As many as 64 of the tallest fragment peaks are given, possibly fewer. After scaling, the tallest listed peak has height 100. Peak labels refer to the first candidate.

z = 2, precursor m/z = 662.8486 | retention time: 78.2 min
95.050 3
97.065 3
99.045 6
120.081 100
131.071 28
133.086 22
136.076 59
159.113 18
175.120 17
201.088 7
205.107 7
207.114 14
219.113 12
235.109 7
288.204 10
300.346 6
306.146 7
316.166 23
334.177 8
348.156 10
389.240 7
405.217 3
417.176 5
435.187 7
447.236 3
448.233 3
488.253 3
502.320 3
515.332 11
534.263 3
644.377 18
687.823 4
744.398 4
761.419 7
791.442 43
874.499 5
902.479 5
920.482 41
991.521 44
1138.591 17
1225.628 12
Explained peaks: [(175.12, "y1+"), (288.20, "y2+"), (515.33, "y4+"), (644.38, "y5+"), (791.44, "y6+"), (920.48, "y7+"), (991.52, "y8+"), (1138.59, "y9+"), (1225.63, "y10+"), (334.18, "b3+"), (405.22, "b4+"), (534.26, "b5+"), (902.48, "y7-H2O+"), (316.17, "b3-H2O+"), (159.11, "a2+"), (201.09, "internal AE"), (207.11, "internal SF-CO"), (219.11, "internal FA"), (235.11, "internal SF"), (306.15, "internal SFA"), (348.16, "internal FAE"), (435.19, "internal SFAE"), (120.08, "immonium F")]
Leading candidate: VSFAEFEQVLR, 99%
Elemental formula: C61H93N15O18; Calculated monoisotopic mass: 1323.6823 Da; Error: +0.3 ppm; Matched intensity: 71%; Bonds covered: 9 of 10; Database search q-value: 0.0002; Source protein: Serine/threonine-protein phosphatase (PF3D7_1423300, Q8ILL9); Position in protein: 662-672; Species: Plasmodium falciparum

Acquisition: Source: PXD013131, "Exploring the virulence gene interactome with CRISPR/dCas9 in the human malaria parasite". The sample derives from Plasmodium falciparum 3D7. Sample details: strain: 3D7. The digestion used trypsin. Instrument: Q Exactive HF-X; fragmentation: HCD.